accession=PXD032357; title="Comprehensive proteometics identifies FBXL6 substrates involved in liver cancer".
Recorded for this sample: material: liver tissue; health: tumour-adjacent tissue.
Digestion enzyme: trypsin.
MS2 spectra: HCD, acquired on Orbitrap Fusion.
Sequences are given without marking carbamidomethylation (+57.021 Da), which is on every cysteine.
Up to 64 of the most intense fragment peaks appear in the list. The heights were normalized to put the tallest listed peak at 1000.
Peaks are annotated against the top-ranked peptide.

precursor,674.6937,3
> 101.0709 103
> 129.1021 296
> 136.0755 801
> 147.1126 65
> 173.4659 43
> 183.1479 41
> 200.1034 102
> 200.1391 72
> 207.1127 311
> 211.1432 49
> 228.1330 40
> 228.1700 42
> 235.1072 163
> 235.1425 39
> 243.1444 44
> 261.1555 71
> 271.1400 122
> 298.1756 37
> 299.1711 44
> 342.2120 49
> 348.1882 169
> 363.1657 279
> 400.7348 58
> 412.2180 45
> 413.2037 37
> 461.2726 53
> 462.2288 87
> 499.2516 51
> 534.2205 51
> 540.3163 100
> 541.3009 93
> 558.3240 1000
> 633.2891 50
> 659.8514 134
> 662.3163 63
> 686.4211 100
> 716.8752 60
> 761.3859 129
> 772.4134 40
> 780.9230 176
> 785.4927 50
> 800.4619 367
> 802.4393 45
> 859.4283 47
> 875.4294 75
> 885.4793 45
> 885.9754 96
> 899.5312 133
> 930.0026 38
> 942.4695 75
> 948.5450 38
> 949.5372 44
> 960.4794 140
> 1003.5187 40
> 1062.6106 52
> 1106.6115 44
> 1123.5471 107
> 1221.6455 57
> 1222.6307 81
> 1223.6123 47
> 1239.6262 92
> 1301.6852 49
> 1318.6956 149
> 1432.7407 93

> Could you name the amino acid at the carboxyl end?
K = lysine.

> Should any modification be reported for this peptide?
Yes, it is modified: a diglycine remnant of ubiquitin on K12.

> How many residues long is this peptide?
17 amino acid residues.

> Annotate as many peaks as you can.
| m/z | ion |
|---|---|
| 147.11 | y1 +K |
| 261.16 | y2 +N |
| 348.19 | y3 +S |
| 461.27 | y4 +L |
| 558.32 | y5 +P |
| 800.46 | y6 +K(+114.04) |
| 400.73 | y6 2+ |
| 899.53 | y7 +V |
| 1432.74 | y12 |
| 716.88 | y12 2+ |
| 780.92 | y13 2+ +K |
| 930.00 | y16 2+ +AQV |
| 235.11 | b2 +YA |
| 363.17 | b3 +Q |
| 859.43 | b8 |
| 960.48 | b9 +T |
| 1123.55 | b10 +Y |
| 129.10 | y1-H2O |
| 243.14 | y2-H2O |
| 540.32 | y5-H2O |
| 541.30 | y5-NH3 |
| 885.48 | y15-H2O 2+ |
| 885.98 | y15-NH3 2+ |
| 942.47 | b9-H2O |
| 207.11 | a2 |
| 183.15 | internal-PL-CO |
| 200.10 | internal-AQ |
| 200.14 | internal-QV-CO |
| 211.14 | internal-PL |
| 228.13 | internal-QV |
| 228.17 | internal-VK |
| 298.18 | internal-PLS |
| 299.17 | internal-AQV |
| 342.21 | internal-VK(+114.04) |
| 412.22 | internal-PLSN |
| 534.22 | internal-PDGTY |
| 633.29 | internal-PDGTYV |
| 101.07 | imm(Q) |
| 136.08 | imm(Y) |

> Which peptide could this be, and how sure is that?
YAQVKPDGTYVK(+114.04)PLSNK
Chance of being right: 0.99
Other contenders: -

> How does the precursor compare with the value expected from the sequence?
Calculated m/z: 674.6933; error: +0.5 ppm.